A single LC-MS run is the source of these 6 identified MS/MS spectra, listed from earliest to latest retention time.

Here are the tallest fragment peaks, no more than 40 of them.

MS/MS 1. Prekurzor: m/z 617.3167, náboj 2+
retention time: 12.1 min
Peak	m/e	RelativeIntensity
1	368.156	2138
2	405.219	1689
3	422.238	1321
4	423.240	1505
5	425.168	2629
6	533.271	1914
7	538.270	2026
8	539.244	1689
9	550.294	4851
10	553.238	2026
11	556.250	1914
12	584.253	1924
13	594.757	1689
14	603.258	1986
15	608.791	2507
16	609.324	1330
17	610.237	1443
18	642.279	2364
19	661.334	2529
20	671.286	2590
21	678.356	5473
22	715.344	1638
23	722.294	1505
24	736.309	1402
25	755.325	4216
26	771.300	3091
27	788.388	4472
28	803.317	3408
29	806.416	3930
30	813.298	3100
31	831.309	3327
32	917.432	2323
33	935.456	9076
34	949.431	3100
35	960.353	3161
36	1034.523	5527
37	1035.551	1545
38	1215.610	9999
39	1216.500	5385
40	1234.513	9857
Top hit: QAVEQQQFQK (99%)
Molecular formula: C53H84N16O18
Share of listed intensity explained: 28%
Order taken from the database: Q1-A2, F8-K10
Fragment matches:
| m/z | ion |
|---|---|
| 935.456 | y7 |
| 1034.523 | y8 |
| 678.356 | y5 |
| 550.294 | y4 |
| 806.416 | y6 |
| 661.334 | y5-NH3 |
| 533.271 | y4-NH3 |
| 539.244 | b5-NH3 |
| 422.238 | y3 |

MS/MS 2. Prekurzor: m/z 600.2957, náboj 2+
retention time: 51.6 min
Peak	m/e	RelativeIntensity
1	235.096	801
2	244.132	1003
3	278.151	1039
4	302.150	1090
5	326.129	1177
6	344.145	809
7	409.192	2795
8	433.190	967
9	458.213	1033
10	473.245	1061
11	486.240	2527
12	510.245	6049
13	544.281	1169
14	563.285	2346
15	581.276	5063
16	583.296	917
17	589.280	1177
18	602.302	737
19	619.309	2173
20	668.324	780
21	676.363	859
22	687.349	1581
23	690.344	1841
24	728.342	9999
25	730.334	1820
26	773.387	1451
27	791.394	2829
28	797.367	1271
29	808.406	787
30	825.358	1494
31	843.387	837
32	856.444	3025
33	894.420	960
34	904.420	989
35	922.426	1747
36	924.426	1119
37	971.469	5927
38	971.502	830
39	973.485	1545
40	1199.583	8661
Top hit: DLDKFATMMK (99%)
Molecular formula: C52H86N12O16S2
Share of listed intensity explained: 69%
Order taken from the database: D1-L2, M9-K10
Fragment matches:
| m/z | ion |
|---|---|
| 728.342 | y6 |
| 1199.583 | precursor |
| 510.245 | y4 |
| 971.469 | y8 |
| 581.276 | y5 |
| 856.444 | y7 |
| 791.394 | b7 |
| 409.192 | y3 |
| 486.240 | y8^2+ |
| 619.309 | b5 |
| 690.344 | b6 |
| 922.426 | b8 |
| 773.387 | b7-H2O |
| 326.129 | b3-H2O |
| 278.151 | y2 |
| 904.420 | b8-H2O |
| 344.145 | b3 |

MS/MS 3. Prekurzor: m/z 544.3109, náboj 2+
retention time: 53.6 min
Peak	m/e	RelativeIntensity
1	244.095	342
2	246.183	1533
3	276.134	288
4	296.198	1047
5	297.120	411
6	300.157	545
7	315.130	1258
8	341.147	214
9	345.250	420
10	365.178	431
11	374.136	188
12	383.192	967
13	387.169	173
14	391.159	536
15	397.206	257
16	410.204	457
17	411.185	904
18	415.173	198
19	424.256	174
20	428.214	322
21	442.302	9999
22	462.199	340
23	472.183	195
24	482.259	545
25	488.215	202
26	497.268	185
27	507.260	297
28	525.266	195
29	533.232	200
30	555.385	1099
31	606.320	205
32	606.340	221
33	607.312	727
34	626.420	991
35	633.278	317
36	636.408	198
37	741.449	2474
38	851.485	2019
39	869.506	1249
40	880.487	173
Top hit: AFQDAIPVVK (99%)
Molecular formula: C51H82N12O14
Share of listed intensity explained: 76%
Order taken from the database: A1-F2, V9-K10
Fragment matches:
| m/z | ion |
|---|---|
| 442.302 | y4 |
| 741.449 | y7 |
| 851.485 | y8-H2O |
| 246.183 | y2 |
| 315.130 | internal QDA |
| 869.506 | y8 |
| 555.385 | y5 |
| 296.198 | internal PVV |
| 626.420 | y6 |
| 300.157 | internal DAI |
| 391.159 | internal FQD |
| 345.250 | y3 |
| 462.199 | b4 |
| 428.214 | internal QDAI |
| 276.134 | internal FQ |
| 397.206 | internal DAIP |
| 533.232 | b5 |

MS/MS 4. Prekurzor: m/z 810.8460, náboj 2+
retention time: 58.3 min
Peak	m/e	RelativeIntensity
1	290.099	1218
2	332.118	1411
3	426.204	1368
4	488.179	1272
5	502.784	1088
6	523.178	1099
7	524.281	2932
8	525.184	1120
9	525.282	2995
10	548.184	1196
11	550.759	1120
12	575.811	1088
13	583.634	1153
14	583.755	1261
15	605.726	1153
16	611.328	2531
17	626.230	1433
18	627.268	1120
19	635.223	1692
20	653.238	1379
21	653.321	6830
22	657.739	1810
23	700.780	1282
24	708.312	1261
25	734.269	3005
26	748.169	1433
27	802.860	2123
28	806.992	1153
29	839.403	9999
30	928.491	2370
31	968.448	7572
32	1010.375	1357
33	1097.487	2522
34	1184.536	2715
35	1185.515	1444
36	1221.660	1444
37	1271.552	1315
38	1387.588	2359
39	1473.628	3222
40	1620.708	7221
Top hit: FSDSSEEWEFTTR (99%)
Molecular formula: C71H97N17O27
Share of listed intensity explained: 49%
Order taken from the database: S2-D3, F10-R13
Fragment matches:
| m/z | ion |
|---|---|
| 839.403 | y6 |
| 968.448 | y7 |
| 653.321 | y5 |
| 1473.628 | y12 |
| 524.281 | y4 |
| 1184.536 | y9 |
| 1097.487 | y8 |
| 635.223 | b6-H2O |
| 332.118 | b3-H2O |
| 653.238 | b6 |
| 1271.552 | y10 |
| 583.755 | y9-H2O^2+ |
| 290.099 | internal SDS |
| 627.268 | y10-H2O^2+ |

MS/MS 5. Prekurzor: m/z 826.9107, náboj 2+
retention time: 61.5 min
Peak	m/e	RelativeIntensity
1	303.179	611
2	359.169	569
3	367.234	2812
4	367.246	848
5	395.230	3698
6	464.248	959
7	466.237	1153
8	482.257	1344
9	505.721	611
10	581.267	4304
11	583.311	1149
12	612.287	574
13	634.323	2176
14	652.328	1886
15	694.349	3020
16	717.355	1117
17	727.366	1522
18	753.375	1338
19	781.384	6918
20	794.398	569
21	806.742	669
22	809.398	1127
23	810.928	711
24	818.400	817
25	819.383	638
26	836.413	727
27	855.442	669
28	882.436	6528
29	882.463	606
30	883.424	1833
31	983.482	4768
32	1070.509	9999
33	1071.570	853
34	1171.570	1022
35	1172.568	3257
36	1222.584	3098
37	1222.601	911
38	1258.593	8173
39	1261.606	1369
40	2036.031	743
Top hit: [Gln->pyro-Glu]-QALVSTSTTSIDYQR (99%)
Molecular formula: C70H113N19O27
Share of listed intensity explained: 72%
Order taken from the database: Q1-V4, Q14-R15
Fragment matches:
| m/z | ion |
|---|---|
| 1070.509 | y9 |
| 1258.593 | y11 |
| 781.384 | y6 |
| 882.436 | y7 |
| 983.482 | y8 |
| 581.267 | y4 |
| 395.230 | b4 |
| 694.349 | y5 |
| 367.234 | a4 |
| 652.328 | b7-H2O |
| 727.366 | y13-NH3^2+ |
| 482.257 | b5 |
| 753.375 | b8-H2O |
| 466.237 | y3 |
| 583.311 | b6 |
| 1171.570 | y10 |
| 464.248 | b5-H2O |
| 818.400 | precursor-NH3^2+ |
| 303.179 | y2 |

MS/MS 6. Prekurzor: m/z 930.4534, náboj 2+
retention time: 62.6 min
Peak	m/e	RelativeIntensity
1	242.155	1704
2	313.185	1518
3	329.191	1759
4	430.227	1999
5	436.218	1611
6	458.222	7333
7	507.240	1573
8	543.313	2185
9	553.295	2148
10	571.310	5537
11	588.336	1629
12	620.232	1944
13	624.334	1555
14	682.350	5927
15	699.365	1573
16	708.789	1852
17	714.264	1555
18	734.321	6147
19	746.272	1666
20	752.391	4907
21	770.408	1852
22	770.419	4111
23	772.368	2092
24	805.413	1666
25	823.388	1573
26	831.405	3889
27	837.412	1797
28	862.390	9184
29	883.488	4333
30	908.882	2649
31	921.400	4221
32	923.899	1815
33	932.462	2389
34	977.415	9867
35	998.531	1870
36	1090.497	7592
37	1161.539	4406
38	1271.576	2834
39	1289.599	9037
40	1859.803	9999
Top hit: SLQEIQALDQDDESLR (90%)
Molecular formula: C76H126N22O32
Share of listed intensity explained: 63%
Order taken from the database: S1-E4, D11-R16
Fragment matches:
| m/z | ion |
|---|---|
| 977.415 | y8 |
| 862.390 | y7 |
| 1289.599 | y11 |
| 1090.497 | y9 |
| 458.222 | b4 |
| 734.321 | y6 |
| 682.350 | b6-NH3 |
| 571.310 | b5 |
| 752.391 | b7-H2O |
| 1161.539 | y10 |
| 883.488 | b8 |
| 1271.576 | y11-H2O |
| 543.313 | a5 |
| 553.295 | b5-H2O |
| 430.227 | a4 |
| 998.531 | b9 |
| 770.408 | b7 |
| 699.365 | b6 |
| 313.185 | internal IQA |

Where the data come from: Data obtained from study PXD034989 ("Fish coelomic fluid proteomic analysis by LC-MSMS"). The study characterises the proteome of rainbow trout coelomic fluid and looks for proteins that explain why salmonid eggs stay viable after ovulation. Coelomic fluid from three salmonid species was compared with ovarian fluid from non-salmonid fishes. Rainbow trout coelomic fluid was also fractionated by gel filtration and anion exchange, and the fractions that preserved egg viability were analysed. Cleavage enzyme: trypsin. The data come from timsTOF Pro.